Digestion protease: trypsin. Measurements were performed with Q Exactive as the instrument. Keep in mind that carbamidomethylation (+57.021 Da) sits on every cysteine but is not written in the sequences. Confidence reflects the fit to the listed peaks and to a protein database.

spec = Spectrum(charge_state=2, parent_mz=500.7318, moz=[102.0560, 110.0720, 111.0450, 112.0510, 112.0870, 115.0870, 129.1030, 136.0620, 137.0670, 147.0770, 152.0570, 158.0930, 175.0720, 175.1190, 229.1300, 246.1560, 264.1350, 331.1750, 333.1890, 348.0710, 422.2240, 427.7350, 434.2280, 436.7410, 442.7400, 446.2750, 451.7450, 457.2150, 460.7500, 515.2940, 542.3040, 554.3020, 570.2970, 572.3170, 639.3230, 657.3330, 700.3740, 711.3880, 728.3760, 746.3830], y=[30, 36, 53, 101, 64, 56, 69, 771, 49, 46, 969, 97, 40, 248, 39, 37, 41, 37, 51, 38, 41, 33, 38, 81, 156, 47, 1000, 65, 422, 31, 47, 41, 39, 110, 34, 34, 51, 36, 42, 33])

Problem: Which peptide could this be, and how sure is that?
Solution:
1. SSRGS[+79.9663]ISAR, secure

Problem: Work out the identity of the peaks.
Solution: 451.75: precursor-H3PO4(2+), 175.12: y1, 572.32: y6-H3PO4, 158.09: y1-NH3, 457.22: y8(2+), 112.09: R-NH3 immonium, 333.19: y3, 446.28: y4, 147.08: a2, 728.38: b8-H3PO4, 175.07: b2, 229.13: y2-NH3, 570.30: b6-H3PO4, 331.18: b3, 246.16: y2, 657.33: b7-H3PO4, 515.29: y5-H3PO4

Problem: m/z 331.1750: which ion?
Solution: m/z 331.1750, ion b3, the first 3 residues (SSR), charge 1+.

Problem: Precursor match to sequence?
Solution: The error is -0.8 ppm relative to the theoretical m/z of 500.7322.

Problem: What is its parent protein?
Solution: Development and carotenogenesis control-1 protein (dcc-1, Q7SFA8), residues 422 to 430.

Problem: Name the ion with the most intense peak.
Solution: It is precursor-H3PO4(2+) at m/z 451.7450: the whole peptide after loss of phosphoric acid.